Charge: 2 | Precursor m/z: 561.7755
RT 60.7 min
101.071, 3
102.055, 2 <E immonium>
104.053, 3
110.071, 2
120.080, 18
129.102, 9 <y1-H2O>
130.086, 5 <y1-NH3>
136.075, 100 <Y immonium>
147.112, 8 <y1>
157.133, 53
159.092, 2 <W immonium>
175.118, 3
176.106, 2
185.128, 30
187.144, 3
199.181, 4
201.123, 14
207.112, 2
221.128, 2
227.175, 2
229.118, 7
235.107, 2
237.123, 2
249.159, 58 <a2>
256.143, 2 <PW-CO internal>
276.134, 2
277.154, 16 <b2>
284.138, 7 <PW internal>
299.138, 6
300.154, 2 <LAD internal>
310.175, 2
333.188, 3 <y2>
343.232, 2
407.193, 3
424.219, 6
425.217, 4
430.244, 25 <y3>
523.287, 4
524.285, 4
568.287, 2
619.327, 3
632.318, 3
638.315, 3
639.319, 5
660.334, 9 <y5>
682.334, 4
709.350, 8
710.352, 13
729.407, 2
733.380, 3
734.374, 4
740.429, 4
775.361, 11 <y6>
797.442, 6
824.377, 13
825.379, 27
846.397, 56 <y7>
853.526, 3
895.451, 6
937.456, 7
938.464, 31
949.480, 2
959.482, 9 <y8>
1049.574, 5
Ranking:
  YLADTEPWK (99%)
Mods: none | Intensity explained: 49% | Bond coverage: 7 of 8
Another precursor seems to contribute: ALLDADVNYK (2+, m/z 561.29): b2 at 185.128 | y2 at 310.175 | y3 at 424.219 | y4 at 523.287 | y5 at 638.315 | y6 at 709.350 | y7 at 824.377 | y8 at 937.456

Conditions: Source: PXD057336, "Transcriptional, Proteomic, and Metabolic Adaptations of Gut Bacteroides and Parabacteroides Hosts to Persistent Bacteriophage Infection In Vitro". The digesting enzyme was trypsin. The peptide ions were fragmented by HCD; the mass spectrometer was Orbitrap Exploris 480.